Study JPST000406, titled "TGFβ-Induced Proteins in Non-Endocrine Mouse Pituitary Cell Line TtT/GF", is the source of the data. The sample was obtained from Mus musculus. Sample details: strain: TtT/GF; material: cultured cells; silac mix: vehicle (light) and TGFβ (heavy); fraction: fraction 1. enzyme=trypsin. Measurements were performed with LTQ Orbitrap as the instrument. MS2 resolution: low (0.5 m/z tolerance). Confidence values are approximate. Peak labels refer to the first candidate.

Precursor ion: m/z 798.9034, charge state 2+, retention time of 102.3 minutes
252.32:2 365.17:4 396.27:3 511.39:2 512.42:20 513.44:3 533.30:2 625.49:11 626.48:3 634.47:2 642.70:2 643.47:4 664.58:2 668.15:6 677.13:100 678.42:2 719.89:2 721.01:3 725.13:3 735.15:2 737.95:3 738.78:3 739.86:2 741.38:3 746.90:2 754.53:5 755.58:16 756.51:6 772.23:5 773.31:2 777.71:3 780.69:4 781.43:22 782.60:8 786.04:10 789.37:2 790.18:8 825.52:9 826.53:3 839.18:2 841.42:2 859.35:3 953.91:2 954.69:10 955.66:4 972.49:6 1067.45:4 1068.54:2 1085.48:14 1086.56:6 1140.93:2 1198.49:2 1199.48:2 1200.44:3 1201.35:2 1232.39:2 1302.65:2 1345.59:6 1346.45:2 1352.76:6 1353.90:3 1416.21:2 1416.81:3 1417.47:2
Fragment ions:
365.17  y3
512.42  y4
625.49  y5
825.52  y7
954.69  y8
1352.76  y11
677.13  y11++
741.38  y12++
772.23  b6
859.35  b7
972.49  b8
1085.48  b9
1232.39  b10
1345.59  b11
1416.81  b12
1067.45  b9-H2O
790.18  parent-H2O++
513.44  y4 iso1
626.48  y5 iso1
773.31  b6 iso1
826.53  y7 iso1
955.66  y8 iso1
1068.54  b9-H2O iso1
1086.56  b9 iso1
1346.45  b11 iso1
1353.90  y11 iso1
Suggested sequence: DEPDWESLIFLAR(+6) (0.99)
Calculated mass: 1595.7927 Da | Intensity explained: 62% | Backbone bonds with an ion: 10 of 12 | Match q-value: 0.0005 | Protein match: GMP synthase [glutamine-hydrolyzing] (Gmps, Q3THK7) | Protein's organism: Mus musculus | Neutral mass: 1595.792 Da